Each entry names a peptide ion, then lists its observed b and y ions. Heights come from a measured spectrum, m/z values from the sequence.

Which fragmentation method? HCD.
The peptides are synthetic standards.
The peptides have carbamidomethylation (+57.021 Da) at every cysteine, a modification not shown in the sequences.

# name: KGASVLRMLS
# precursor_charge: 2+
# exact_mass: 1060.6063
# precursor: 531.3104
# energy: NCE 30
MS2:
> 106.050;6 (y1+)
> 186.124;7 (b2+)
> 219.134;2 (y2+)
> 257.161;6 (b3+)
> 344.193;2 (b4+)
> 356.727;5 (b7++)
> 422.247;9 (b8++)
> 478.789;38 (b9++)
> 506.276;7 (y4+)
> 556.345;3 (b6+)
> 619.360;18 (y5+)
> 712.446;1 (b7+)
> 718.428;10 (y6+)
> 805.460;24 (y7+)
> 843.487;3 (b8+)
> 876.497;24 (y8+)
> 933.519;100 (y9+)
> 956.571;1 (b9+)

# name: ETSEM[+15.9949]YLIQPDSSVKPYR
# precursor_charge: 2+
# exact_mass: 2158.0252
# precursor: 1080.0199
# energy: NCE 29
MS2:
> 175.119;6 (y1+)
> 435.235;27 (y3+)
> 447.172;2 (b4+)
> 563.330;7 (y4+)
> 594.208;2 (b5+)
> 757.271;4 (b6+)
> 836.462;10 (y7+)
> 870.355;7 (b7+)
> 951.489;3 (y8+)
> 983.439;3 (b8+)
> 1048.542;100 (y9+)
> 1176.601;25 (y10+)
> 1289.685;15 (y11+)
> 1402.769;5 (y12+)